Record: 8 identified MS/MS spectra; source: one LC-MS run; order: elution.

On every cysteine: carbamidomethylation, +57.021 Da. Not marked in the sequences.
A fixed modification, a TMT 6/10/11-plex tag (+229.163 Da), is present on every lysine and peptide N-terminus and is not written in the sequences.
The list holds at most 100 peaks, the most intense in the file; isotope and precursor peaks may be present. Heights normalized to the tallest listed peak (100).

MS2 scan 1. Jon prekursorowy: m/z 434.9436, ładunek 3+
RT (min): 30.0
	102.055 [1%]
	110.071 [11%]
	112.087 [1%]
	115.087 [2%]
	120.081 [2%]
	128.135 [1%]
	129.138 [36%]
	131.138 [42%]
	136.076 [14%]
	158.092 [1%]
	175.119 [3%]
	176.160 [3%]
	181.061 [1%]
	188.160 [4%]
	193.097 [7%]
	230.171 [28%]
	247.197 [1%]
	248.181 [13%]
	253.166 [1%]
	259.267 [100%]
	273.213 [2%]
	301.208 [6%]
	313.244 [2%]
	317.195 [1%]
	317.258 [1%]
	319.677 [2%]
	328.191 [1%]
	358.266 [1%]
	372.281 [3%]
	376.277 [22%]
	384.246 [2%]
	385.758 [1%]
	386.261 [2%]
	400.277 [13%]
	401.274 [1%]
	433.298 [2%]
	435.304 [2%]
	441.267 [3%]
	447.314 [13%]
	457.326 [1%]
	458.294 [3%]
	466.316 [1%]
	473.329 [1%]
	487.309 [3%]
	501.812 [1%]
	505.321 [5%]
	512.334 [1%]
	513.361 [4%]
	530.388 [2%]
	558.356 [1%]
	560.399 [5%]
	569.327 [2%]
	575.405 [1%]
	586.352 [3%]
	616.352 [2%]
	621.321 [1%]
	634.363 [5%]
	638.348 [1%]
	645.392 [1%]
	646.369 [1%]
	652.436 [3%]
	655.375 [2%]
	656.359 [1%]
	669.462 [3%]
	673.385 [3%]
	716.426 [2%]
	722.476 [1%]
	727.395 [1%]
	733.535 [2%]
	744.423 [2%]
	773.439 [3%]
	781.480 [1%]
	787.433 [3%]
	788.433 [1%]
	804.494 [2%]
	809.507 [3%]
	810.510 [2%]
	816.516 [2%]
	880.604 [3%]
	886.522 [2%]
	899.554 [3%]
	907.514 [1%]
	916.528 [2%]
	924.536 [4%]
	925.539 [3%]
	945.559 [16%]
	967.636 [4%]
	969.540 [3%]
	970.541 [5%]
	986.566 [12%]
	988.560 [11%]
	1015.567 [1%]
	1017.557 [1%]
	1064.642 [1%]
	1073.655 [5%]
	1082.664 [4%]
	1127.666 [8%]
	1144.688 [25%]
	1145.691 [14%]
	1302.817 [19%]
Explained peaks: 376.277: y1 +K, 505.321: y2 +E, 253.166: y2²⁺, 634.363: y3 +E, 501.812: y6²⁺ +VLR, 301.208: b1 +A, 400.277: b2 +V, 513.361: b3 +L, 669.462: b4 +R, 358.266: y1-H2O, 487.309: y2-H2O, 616.352: y3-H2O, 773.439: y4-NH3, 886.522: y5-NH3, 652.436: b4-NH3, 781.480: b5-NH3, 273.213: a1, 372.281: a2, 1302.817: p, 102.055: immonium E, 112.087: immonium R-NH3, 230.171: cleaved tag, 128.135: reporter ion, 129.138: reporter ion, 131.138: reporter ion
Putative peptide: AVLREEK
Chance of being right: 0.99
Matched intensity: 35%; Bonds covered: 6 of 6; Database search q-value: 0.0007; Taxon: Bacillus subtilis

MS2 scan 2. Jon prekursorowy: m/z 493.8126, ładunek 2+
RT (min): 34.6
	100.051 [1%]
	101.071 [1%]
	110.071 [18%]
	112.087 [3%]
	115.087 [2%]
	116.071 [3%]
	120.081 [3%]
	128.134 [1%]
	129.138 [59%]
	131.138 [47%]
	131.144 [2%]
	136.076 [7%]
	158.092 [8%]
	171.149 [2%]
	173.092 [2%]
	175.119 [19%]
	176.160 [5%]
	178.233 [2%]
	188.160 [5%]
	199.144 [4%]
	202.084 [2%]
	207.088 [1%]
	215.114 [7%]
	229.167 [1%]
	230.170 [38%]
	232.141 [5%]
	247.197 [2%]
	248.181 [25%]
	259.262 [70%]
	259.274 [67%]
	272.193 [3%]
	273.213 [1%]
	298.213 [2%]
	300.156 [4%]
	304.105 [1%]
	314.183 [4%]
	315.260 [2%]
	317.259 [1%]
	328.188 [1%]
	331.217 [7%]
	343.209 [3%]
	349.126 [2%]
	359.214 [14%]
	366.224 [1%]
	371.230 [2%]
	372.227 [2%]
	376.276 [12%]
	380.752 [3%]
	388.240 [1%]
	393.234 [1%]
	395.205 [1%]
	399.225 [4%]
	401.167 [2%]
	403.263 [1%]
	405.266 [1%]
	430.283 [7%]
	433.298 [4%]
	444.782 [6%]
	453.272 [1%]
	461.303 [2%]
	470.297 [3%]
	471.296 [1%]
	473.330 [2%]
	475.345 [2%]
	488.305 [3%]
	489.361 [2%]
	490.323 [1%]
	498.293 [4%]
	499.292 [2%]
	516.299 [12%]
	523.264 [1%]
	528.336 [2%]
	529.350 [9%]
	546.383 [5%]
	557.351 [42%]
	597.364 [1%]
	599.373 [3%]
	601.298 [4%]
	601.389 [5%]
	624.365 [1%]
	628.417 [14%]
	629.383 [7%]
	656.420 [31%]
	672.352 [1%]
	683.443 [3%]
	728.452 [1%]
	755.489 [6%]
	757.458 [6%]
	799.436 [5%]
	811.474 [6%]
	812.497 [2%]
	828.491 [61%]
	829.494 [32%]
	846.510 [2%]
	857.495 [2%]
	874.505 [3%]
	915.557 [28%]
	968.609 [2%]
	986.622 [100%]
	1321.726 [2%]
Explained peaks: 175.119: y1 +R, 232.141: y2 +G, 430.283: y4 +VV, 529.350: y5 +V, 628.417: y6 +V, 359.214: b1 +E, 557.351: b3 +VV, 656.420: b4 +V, 755.489: b5 +V, 158.092: y1-NH3, 215.114: y2-NH3, 314.183: y3-NH3, 331.217: a1, 986.622: p, 298.213: int VVV, 112.087: immonium R-NH3, 230.170: cleaved tag, 128.134: reporter ion, 129.138: reporter ion, 131.138: reporter ion, 131.144: reporter ion
Putative peptide: EVVVVGR
Chance of being right: 0.99
Matched intensity: 46%; Bonds covered: 6 of 6; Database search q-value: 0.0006; Taxon: Bacillus subtilis

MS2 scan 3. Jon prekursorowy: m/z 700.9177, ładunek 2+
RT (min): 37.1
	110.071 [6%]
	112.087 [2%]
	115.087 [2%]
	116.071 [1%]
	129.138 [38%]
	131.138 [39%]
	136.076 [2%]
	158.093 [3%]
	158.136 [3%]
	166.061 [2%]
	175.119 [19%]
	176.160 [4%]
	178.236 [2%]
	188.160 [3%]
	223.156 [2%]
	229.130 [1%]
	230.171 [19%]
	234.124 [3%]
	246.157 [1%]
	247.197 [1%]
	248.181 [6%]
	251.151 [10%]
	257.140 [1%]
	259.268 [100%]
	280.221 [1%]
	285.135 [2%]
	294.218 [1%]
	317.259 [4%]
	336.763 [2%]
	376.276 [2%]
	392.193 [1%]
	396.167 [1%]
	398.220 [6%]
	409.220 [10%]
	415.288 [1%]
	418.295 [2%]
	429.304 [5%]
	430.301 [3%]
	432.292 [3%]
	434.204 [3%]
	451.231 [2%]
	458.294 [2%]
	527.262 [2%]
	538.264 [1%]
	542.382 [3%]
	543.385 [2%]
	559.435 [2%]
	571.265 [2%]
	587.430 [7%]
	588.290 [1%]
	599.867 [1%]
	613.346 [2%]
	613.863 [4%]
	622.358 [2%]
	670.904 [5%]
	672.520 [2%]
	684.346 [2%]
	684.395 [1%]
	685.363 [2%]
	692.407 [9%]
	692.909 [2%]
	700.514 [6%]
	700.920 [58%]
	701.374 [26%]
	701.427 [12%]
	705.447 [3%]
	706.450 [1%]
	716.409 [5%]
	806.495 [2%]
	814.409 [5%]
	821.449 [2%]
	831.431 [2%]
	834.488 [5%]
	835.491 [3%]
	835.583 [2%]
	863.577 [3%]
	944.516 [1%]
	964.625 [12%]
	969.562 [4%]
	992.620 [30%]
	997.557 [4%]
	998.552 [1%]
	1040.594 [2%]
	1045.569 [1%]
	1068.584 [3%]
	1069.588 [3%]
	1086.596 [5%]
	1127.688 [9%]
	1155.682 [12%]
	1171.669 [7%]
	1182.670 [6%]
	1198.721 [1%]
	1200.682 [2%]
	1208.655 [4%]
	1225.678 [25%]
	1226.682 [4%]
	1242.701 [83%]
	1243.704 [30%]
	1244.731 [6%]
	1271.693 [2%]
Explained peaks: 175.119: y1 +R, 246.157: y2 +A, 409.220: y3 +Y, 538.264: y4 +E, 814.409: y6 +LY, 587.430: b1 +K, 863.577: b3 +LY, 992.620: b4 +E, 1155.682: b5 +Y, 613.863: b6²⁺ +A, 158.093: y1-NH3, 229.130: y2-NH3, 392.193: y3-NH3, 559.435: a1, 672.520: a2, 835.583: a3, 964.625: a4, 1127.688: a5, 692.407: p-NH3²⁺, 700.920: p²⁺, 112.087: immonium R-NH3, 136.076: immonium Y, 230.171: cleaved tag, 129.138: reporter ion, 131.138: reporter ion, 692.909: p-NH3²⁺ iso1, 701.427: p²⁺ iso1
Putative peptide: KLYEYAR
Chance of being right: 0.99
Matched intensity: 40%; Bonds covered: 5 of 6; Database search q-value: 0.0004; Taxon: Bacillus subtilis

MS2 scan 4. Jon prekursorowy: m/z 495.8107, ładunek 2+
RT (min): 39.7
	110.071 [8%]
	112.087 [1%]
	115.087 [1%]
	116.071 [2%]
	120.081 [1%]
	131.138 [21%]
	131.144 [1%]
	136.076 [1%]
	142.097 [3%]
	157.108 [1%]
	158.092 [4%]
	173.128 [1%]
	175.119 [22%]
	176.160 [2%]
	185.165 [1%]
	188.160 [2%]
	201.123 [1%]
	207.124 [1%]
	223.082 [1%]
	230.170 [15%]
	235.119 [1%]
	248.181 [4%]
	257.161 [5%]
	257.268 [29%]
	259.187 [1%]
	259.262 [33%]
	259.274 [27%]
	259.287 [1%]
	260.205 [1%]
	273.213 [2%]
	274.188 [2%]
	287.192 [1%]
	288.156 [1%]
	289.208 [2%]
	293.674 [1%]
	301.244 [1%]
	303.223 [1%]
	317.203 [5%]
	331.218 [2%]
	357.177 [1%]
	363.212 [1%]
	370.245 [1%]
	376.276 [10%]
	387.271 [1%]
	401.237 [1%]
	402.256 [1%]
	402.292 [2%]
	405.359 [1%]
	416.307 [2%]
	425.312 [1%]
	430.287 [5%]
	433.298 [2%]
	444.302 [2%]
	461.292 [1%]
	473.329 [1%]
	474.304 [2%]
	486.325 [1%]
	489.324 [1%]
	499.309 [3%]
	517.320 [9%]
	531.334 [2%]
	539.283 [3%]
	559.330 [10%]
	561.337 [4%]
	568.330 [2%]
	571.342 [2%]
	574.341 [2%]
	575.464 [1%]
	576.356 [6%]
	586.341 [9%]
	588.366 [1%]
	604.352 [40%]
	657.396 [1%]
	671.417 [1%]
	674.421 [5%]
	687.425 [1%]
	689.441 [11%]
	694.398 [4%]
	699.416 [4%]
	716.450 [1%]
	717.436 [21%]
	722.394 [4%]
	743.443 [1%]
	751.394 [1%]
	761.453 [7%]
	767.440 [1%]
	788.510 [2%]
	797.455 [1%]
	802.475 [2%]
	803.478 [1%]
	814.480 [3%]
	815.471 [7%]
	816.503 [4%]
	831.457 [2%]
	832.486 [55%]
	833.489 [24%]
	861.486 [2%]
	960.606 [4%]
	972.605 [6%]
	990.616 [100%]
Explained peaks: 175.119: y1 +R, 274.188: y2 +V, 387.271: y3 +I, 474.304: y4 +S, 561.337: y5 +S, 674.421: y6 +L, 317.203: b1 +S, 430.287: b2 +L, 517.320: b3 +S, 604.352: b4 +S, 717.436: b5 +I, 816.503: b6 +V, 157.108: y1-H2O, 158.092: y1-NH3, 257.161: y2-NH3, 370.245: y3-NH3, 657.396: y6-NH3, 499.309: b3-H2O, 586.341: b4-H2O, 289.208: a1, 402.292: a2, 489.324: a3, 576.356: a4, 689.441: a5, 788.510: a6, 990.616: p, 288.156: int LSS, 112.087: immonium R-NH3, 230.170: cleaved tag, 131.138: reporter ion, 131.144: reporter ion
Putative peptide: SLSSIVR
Chance of being right: 0.99
Matched intensity: 50%; Bonds covered: 6 of 6; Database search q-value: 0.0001; Taxon: Bacillus subtilis

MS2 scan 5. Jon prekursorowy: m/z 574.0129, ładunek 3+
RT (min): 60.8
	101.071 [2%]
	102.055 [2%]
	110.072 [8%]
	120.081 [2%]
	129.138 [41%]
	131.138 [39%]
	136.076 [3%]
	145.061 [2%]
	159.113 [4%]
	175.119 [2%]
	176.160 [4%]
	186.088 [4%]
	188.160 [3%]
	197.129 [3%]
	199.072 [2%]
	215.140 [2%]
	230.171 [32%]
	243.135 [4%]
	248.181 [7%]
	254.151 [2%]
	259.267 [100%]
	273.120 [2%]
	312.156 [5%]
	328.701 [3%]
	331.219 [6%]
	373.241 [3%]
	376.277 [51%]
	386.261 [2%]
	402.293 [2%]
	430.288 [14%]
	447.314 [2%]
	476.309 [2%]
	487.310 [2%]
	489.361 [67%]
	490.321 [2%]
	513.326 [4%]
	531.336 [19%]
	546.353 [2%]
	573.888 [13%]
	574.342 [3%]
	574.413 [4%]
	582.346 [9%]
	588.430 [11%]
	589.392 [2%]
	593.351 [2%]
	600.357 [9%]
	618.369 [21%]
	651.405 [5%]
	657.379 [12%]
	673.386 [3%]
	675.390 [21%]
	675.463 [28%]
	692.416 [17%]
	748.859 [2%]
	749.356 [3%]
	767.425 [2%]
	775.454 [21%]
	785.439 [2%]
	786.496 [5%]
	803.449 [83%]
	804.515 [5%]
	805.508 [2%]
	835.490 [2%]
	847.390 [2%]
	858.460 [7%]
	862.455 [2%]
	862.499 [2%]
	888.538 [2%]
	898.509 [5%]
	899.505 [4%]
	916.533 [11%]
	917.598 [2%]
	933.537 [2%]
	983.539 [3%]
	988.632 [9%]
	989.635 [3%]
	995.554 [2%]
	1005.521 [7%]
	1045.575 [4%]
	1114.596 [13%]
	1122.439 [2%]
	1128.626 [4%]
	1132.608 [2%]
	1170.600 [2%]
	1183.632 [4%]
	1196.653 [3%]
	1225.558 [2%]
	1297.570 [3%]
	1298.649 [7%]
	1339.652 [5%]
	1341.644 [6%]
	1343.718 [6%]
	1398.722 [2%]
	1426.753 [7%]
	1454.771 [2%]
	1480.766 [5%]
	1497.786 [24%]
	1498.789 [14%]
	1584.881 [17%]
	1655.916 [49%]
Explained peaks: 376.277: y1 +K, 489.361: y2 +I, 588.430: y3 +V, 675.463: y4 +S, 917.598: y6 +LE, 331.219: b1 +T, 430.288: b2 +V, 531.336: b3 +T, 618.369: b4 +S, 675.390: b5 +G, 803.449: b6 +Q, 916.533: b7 +L, 1045.575: b8 +E, 1132.608: b9 +S, 786.496: y5-H2O, 513.326: b3-H2O, 600.357: b4-H2O, 657.379: b5-H2O, 785.439: b6-H2O, 1114.596: b9-H2O, 402.293: a2, 775.454: a6, 888.538: a7, 145.061: int SG, 186.088: int GQ, 215.140: int LE-CO, 243.135: int LE, 273.120: int SGQ, 101.071: immonium Q, 102.055: immonium E, 230.171: cleaved tag, 129.138: reporter ion, 131.138: reporter ion
Putative peptide: TVTSGQLESVIK
Chance of being right: 0.99
Matched intensity: 55%; Bonds covered: 11 of 11; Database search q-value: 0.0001; Taxon: Bacillus subtilis

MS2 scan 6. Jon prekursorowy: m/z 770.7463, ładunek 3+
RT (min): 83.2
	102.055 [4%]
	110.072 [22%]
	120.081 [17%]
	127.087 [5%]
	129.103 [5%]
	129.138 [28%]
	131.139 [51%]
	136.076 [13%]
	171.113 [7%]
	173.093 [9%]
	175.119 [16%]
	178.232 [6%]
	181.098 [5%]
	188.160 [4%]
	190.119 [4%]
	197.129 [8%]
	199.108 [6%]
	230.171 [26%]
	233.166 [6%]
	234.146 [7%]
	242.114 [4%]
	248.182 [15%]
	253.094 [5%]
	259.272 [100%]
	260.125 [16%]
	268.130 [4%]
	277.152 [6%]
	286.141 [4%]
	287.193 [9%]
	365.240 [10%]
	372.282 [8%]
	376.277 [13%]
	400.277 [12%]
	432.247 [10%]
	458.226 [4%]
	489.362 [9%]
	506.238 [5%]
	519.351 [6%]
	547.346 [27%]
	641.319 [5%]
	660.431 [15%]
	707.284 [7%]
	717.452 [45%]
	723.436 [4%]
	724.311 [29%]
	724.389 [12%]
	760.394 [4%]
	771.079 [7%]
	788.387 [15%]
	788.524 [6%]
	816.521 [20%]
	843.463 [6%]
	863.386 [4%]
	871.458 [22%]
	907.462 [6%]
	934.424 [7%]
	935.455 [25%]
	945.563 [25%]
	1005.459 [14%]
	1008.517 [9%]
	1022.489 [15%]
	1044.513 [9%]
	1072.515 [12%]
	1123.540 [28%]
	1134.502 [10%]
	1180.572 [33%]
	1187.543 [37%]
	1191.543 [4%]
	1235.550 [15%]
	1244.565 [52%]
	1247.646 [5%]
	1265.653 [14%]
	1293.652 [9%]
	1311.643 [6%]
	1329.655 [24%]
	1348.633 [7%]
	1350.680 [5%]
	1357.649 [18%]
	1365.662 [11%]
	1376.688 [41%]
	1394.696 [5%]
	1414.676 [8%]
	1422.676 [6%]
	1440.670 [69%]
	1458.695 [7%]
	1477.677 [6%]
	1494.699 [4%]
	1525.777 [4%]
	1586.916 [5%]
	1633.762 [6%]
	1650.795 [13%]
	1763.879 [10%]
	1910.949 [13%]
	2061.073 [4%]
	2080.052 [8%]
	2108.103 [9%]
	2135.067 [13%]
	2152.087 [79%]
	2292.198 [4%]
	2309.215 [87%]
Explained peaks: 175.119: y1 +R, 724.311: y5, 1022.489: y8 +AAR, 1365.662: y11 +LTE, 1494.699: y12 +E, 1650.795: y14 +GV, 1763.879: y15 +I, 1910.949: y16 +F, 287.193: b1 +G, 400.277: b2 +L, 547.346: b3 +F, 660.431: b4 +I, 717.452: b5 +G, 816.521: b6 +V, 945.563: b7 +E, 1586.916: b13, 707.284: y5-NH3, 863.386: y6-NH3, 934.424: y7-NH3, 1005.459: y8-NH3, 1134.502: y9-NH3, 1235.550: y10-NH3, 1348.633: y11-NH3, 1477.677: y12-NH3, 788.387: y13-H2O²⁺, 1633.762: y14-NH3, 372.282: a2, 519.351: a3, 788.524: a6, 268.130: int GVE-H2O, 286.141: int GVE, 102.055: immonium E, 120.081: immonium F, 136.076: immonium Y, 230.171: cleaved tag, 129.138: reporter ion, 131.139: reporter ion
Putative peptide: GLFIGVELTEAARPYCER
Chance of being right: 0.90
Matched intensity: 35%; Bonds covered: 10 of 17; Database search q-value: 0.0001; Taxon: Bacillus subtilis

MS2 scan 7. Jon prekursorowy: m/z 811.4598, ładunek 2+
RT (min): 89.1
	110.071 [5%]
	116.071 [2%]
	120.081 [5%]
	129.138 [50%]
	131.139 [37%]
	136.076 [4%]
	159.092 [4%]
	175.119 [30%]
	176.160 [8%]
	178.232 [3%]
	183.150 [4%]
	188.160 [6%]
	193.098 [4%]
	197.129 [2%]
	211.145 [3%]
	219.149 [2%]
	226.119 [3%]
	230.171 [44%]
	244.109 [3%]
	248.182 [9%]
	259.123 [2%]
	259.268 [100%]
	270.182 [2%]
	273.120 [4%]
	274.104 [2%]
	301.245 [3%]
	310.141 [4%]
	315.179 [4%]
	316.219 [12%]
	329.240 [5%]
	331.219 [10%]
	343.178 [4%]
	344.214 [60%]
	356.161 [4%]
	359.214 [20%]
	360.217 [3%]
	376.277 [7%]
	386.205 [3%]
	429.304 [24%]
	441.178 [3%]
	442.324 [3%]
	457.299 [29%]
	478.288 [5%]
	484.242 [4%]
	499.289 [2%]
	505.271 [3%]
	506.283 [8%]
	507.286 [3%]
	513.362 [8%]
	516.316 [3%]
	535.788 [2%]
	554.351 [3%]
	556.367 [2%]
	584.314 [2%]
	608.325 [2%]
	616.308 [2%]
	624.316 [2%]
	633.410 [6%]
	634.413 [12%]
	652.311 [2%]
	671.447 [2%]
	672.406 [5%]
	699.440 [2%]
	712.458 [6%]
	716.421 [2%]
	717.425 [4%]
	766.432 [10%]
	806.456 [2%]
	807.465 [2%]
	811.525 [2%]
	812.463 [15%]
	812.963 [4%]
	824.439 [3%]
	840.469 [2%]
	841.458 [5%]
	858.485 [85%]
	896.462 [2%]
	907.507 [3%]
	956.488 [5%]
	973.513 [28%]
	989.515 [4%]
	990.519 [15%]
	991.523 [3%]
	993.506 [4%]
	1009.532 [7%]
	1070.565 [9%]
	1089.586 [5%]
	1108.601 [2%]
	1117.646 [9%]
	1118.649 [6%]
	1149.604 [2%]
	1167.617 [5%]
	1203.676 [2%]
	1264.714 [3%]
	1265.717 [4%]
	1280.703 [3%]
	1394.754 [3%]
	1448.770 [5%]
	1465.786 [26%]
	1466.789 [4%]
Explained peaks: 175.119: y1 +R, 633.410: y5, 359.214: b1 +E, 506.283: b2 +F, 716.421: b4 +PL, 989.515: b7 +TGD, 331.219: a1, 478.288: a2, 120.081: immonium F, 230.171: cleaved tag, 129.138: reporter ion, 131.139: reporter ion, 360.217: b1 iso1, 507.286: b2 iso1
Putative peptide: EFPLTGDVIFVR
Chance of being right: 0.90
Matched intensity: 25%; Bonds covered: 5 of 11; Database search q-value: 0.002; Taxon: Bacillus subtilis

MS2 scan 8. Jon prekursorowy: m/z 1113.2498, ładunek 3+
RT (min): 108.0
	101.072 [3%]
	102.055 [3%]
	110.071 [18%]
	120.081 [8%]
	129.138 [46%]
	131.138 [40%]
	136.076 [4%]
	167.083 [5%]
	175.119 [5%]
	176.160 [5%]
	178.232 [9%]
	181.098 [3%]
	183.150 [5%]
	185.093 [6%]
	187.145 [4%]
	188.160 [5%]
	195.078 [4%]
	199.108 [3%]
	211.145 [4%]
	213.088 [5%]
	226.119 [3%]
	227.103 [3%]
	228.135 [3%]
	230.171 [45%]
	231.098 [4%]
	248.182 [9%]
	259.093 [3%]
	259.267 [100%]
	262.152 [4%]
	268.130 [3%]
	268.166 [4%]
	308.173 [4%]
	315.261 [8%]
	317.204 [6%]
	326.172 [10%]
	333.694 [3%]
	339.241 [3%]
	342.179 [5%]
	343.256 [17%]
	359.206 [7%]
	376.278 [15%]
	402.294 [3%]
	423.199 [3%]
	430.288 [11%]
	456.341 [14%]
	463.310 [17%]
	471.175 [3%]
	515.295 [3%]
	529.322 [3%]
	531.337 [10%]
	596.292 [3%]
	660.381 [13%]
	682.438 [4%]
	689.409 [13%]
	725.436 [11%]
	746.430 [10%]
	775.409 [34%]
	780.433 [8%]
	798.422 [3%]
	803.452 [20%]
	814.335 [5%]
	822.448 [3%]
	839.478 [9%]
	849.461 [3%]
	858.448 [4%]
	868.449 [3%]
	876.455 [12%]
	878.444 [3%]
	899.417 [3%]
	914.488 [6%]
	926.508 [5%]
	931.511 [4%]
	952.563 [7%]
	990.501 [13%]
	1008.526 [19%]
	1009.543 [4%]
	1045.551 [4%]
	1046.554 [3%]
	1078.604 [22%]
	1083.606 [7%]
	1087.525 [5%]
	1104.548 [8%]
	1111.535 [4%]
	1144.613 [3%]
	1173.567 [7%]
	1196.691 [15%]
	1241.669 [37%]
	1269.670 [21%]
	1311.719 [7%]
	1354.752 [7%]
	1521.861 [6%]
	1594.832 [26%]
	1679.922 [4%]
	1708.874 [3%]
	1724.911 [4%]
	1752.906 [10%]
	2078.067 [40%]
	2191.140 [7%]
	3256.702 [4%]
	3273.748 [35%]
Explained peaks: 175.119: y1 +R, 262.152: y2 +S, 359.206: y3 +P, 515.295: y5 +GV, 725.436: y7 +PL, 839.478: y8 +N, 952.563: y9 +L, 1083.606: y10 +M, 1196.691: y11 +I, 1311.719: y12 +D, 1521.861: y14 +PI, 1679.922: y16 +GT, 343.256: b1 +I, 456.341: b2 +L, 682.438: b4 +PE, 926.508: b6 +ED, 342.179: y3-NH3, 822.448: y8-NH3, 1009.543: b7-CH4SO, 1269.670: b9-CH4SO, 1594.832: b12-CH4SO, 1752.906: b14-CH4SO, 2078.067: b17-CH4SO, 2191.140: b18-CH4SO, 315.261: a1, 102.055: immonium E, 136.076: immonium Y, 230.171: cleaved tag, 129.138: reporter ion, 131.138: reporter ion
Putative peptide: ILPEEDM(+15.99)PYLPDGTPIDIMLNPLGVPSR
Chance of being right: 0.99
Matched intensity: 38%; Bonds covered: 16 of 27; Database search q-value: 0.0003; Taxon: Bacillus subtilis

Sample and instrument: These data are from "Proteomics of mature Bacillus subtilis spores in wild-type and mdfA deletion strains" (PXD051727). Species sampled: Bacillus subtilis PY79. The protein sample was treated with trypsin for digestion. Recorded on Orbitrap Fusion.